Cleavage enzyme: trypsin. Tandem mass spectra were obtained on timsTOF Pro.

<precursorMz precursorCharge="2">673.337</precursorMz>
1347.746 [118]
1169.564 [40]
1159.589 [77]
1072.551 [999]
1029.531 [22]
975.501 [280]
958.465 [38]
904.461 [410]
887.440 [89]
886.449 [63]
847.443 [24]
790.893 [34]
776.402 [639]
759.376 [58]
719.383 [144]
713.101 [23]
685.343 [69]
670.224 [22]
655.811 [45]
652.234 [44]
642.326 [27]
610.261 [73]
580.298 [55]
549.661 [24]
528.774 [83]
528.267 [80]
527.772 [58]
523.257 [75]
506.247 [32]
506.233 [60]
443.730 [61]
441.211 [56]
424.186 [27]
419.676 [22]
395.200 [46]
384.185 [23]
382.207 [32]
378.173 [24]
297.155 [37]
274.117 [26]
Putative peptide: WSPAQGPVQGYR, 99%
Modifications: none; Monoisotopic mass: 1344.6575 Da; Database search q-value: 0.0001; Measured neutral mass: 1344.659 Da; Stretches of unproven order: P7-V8, G10-R12
Fragment matches:
* 395.200 = y3
* 523.257 = y4
* 719.383 = y6
* 776.402 = y7
* 904.461 = y8
* 975.501 = y9
* 1072.551 = y10
* 1159.589 = y11
* 580.298 = y11(2+)
* 274.117 = b2
* 378.173 = y3-NH3
* 506.233 = y4-NH3
* 759.376 = y7-NH3
* 887.440 = y8-NH3
* 958.465 = y9-NH3
* 528.267 = y10-NH3(2+)
* 610.261 = b6-NH3
* 297.155 = internal PAQ
* 382.207 = internal QGPV
* 384.185 = internal SPAQ
* 528.774 = y10-NH3(2+) M+1